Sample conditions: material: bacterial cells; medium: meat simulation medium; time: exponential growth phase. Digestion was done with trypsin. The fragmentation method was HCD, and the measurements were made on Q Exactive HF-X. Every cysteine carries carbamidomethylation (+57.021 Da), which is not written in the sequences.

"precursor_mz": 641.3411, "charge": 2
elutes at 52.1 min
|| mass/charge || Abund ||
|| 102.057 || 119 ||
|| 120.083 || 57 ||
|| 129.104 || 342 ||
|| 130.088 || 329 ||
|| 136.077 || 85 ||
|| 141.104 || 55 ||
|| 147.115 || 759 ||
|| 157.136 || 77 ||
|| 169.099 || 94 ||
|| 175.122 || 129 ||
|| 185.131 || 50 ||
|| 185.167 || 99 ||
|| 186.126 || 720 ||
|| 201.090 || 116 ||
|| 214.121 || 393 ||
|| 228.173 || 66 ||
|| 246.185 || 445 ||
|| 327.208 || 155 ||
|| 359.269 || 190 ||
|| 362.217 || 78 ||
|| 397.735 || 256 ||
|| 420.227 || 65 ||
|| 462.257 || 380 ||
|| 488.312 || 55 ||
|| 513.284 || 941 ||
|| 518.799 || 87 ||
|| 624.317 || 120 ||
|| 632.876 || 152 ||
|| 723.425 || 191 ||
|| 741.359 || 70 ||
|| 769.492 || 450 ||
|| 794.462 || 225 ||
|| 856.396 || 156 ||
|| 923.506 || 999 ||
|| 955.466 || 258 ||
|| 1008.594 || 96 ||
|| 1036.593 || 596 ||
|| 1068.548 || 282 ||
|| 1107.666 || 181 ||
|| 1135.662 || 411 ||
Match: NVIVDSSFWSK
Estimated probability: 90%
Mods: none; Chemical formula: C59H88N14O18; Monoisotopic mass: 1280.6401 Da; Error: +21.5 ppm; Share of listed intensity explained: 35%; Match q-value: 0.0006; Taxon: Carnobacterium maltaromaticum; Stretches of unproven order: N1-V2, S6-F8, W9-S10
Annotated peaks: 120.083 is imm F, 129.104 is y1-H2O, 130.088 is y1-NH3, 147.115 is y1, 186.126 is a2, 214.121 is b2, 327.208 is b3, 420.227 is y3, 741.359 is y6, 856.396 is y7, 955.466 is y8, 1068.548 is y9
Another precursor seems to contribute: RLQDPLAELVK (2+), giving 246.185 is y2, 359.269 is y3, 488.312 is y4, 513.284 is b4, 723.425 is b6, 769.492 is y7, 794.462 is b7, 923.506 is b8, 1036.593 is b9, 1135.662 is b10